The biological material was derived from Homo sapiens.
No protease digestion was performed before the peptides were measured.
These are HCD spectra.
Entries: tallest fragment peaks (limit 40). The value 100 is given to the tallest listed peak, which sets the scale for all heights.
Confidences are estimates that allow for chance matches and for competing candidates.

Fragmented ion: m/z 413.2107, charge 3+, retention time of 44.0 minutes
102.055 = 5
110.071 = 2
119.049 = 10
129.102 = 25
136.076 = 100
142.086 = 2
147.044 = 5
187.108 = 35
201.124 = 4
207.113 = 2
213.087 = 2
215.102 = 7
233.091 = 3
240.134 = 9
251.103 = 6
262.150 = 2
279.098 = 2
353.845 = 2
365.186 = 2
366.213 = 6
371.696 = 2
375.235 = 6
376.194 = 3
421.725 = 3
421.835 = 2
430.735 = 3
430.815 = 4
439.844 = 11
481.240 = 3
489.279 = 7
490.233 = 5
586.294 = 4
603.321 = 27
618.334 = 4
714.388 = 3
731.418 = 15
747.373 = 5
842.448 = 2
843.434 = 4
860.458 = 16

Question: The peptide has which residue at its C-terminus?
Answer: Residue: leucine or isoleucine (L/I).

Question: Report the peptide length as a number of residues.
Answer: The peptide is 10 residues long.

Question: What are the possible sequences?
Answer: YDVEKNNSRI
Assignment confidence: 0.99
Other possibilities: nothing close

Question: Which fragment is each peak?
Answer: {"y3": 375.235, "y4": 489.279, "y5": 603.321, "y6": 731.418, "y6²⁺": 366.213, "y7": 860.458, "y7²⁺": 430.735, "b2": 279.098, "y5-NH3": 586.294, "y6-NH3": 714.388, "y7-H2O": 842.448, "y7-NH3": 843.434, "y7-H2O²⁺": 421.725, "a2": 251.103, "int. DV-CO": 187.108, "int. DV": 215.102, "imm E": 102.055, "imm Y": 136.076}